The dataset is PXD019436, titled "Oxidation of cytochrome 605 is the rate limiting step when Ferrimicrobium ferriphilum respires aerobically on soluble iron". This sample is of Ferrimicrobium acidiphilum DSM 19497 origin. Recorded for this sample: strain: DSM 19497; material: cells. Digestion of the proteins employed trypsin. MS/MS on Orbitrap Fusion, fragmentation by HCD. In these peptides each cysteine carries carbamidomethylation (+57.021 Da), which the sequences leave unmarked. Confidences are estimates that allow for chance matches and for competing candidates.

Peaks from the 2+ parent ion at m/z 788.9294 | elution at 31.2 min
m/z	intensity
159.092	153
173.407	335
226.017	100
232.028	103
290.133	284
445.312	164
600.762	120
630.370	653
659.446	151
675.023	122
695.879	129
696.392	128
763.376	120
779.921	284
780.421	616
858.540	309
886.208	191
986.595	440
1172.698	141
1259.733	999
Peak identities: 445.312 y4; 659.446 y6 +TI; 858.540 y8 +AQ; 986.595 y9 +Q; 1172.698 y11 +SV; 1259.733 y12 +S; 630.370 y12^2; 695.879 y13^2 +M; 290.133 a2; 779.921 prec-H2O^2; 780.421 prec-NH3^2; 159.092 Imm-W
Assignment: WMSSVQAQTILGKK, probability 99%
Modified residues: none
Formula: C70H117N19O20S
Share of listed intensity explained: 78%
Backbone bonds with an ion: 7 of 13
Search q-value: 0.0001
Protein: Putative ABC transporter-binding protein (FEAC_27220, A0A0D8FQH5)
Precursor neutral mass: 1575.844 Da